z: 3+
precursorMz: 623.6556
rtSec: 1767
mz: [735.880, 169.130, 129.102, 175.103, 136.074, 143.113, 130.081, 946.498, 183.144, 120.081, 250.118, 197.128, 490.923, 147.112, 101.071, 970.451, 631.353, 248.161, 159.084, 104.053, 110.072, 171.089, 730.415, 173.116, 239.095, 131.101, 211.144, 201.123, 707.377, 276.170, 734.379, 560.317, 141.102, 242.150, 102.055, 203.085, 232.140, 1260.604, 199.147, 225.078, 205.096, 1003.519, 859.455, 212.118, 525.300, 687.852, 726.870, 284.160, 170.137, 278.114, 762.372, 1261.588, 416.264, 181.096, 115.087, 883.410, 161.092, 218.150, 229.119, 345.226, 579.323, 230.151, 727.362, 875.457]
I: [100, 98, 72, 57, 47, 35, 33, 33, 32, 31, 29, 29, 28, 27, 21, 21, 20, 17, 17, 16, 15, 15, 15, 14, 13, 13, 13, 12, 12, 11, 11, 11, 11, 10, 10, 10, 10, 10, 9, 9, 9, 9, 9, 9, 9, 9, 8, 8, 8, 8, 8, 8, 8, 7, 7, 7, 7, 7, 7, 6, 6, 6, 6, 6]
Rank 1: MAPVPLDD(cam)SNRPASLTK
ID confidence: 20%
Could also be: MAPVPLD(cam)DSNRPASLTK, 15%
The peaks do not settle the modification site.
Measured neutral mass: 1867.945 Da
Peaks accounted for for the first candidate:
- y13^2+, 735.880
- y1-H2O, 129.102
- y1, 147.112
- y2, 248.161
- M immonium, 104.053
- b2, 203.085
- y11, 1260.604
- y13-H2O^2+, 726.870
- y2-H2O, 230.151
- y13-NH3^2+, 727.362

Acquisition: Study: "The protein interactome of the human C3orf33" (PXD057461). The sample was sourced from Homo sapiens. Sample conditions: strain: U2OS; material: cells; genotype: stable expression of 3xFlag-tagged C3orf33; treatment: anti-Flag affinity purification; medium: DMEM high glucose with 10% FBS; extract: anti-Flag bead eluate (3xFlag peptide competition). The sample was digested using trypsin. Acquisition instrument: Q Exactive.